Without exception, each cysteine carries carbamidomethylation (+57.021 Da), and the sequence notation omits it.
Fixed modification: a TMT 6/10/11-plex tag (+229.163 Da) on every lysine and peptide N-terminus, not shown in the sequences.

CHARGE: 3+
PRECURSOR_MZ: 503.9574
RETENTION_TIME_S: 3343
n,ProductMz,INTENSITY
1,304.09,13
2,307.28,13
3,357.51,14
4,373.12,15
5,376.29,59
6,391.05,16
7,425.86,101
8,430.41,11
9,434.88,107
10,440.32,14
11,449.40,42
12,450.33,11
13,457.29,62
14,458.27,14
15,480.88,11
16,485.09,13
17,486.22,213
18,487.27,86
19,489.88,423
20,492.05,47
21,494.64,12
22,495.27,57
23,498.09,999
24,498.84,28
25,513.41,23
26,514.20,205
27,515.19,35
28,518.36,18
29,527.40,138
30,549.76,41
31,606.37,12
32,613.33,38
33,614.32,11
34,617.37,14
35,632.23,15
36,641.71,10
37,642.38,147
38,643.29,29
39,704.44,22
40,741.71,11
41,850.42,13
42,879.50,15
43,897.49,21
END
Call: IAVQ[+0.9840]PGTVGPQGR
Confidence in the match: 0.98
Molecular formula: C63[13C]4H113N18[15N]O20
Monoisotopic mass: 1508.8514 Da
Explained intensity: 77%
Bonds covered: 5 of 12
Observed mass: 1508.850 Da
Residues the ladder does not order: I1-V3, P5-T7, P10-R13
Labelled peaks: 425.86 is y9-H2O++; 434.88 is y9++; 449.40 is b7++; 457.29 is y4; 458.27 is y4 isotope; 489.88 is b8-H2O++; 495.27 is b3-H2O; 498.09 is precursor-H2O+++; 513.41 is b3; 514.20 is y5; 515.19 is y5 isotope; 527.40 is b9++; 613.33 is y6; 614.32 is y6 isotope; 642.38 is b4; 643.29 is b4 isotope; 897.49 is b7

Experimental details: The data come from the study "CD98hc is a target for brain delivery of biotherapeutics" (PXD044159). Organism of origin: Homo sapiens. Enzyme used for proteolysis: trypsin. MS2 spectra: CID, acquired on Orbitrap Fusion. Expect fragment mass errors of up to 0.5 m/z.